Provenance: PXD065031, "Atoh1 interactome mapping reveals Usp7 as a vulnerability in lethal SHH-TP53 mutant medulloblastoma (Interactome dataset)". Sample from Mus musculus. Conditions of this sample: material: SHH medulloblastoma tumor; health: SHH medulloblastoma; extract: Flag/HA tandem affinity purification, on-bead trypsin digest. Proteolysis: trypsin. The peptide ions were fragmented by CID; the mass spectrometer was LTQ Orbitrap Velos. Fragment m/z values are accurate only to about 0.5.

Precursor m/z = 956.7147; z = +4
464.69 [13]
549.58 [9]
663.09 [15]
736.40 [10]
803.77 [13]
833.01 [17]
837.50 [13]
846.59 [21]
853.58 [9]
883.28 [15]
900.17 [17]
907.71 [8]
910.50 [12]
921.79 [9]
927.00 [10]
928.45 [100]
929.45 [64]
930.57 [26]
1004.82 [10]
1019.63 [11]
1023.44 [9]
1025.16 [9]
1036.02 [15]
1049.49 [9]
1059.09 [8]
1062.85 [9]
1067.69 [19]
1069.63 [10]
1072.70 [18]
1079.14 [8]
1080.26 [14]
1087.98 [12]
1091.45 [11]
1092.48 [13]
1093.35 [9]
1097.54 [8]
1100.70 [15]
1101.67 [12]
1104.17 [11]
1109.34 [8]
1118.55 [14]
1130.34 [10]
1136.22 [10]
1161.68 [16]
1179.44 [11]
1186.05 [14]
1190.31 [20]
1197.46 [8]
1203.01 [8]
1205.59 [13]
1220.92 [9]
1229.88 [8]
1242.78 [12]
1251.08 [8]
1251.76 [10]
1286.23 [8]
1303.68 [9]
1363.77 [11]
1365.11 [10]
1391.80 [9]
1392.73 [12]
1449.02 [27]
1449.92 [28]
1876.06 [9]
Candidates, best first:
1. ALASIYSPDHSSNNFSPSPSTPVGSPQGLPGTSQWPR | fairly high, 90%
Theoretical neutral mass: 3822.8238 Da; Mass error: +1.5 ppm; Cleavages seen: 5 of 36; Organism: Mus musculus; Observed mass: 3822.830 Da; Stretches of unproven order: A1-S16, P17-V23, G24-S25, P26-Q27, G28-L29, P30-R37
Labelled peaks:
928.45 → y8
464.69 → y8^2
846.59 → b16^2
1179.44 → b23^2
1251.08 → b25^2
1363.77 → b27^2
1449.02 → b29^2
910.50 → y8-H2O
1023.44 → y9-H2O
929.45 → y8 13C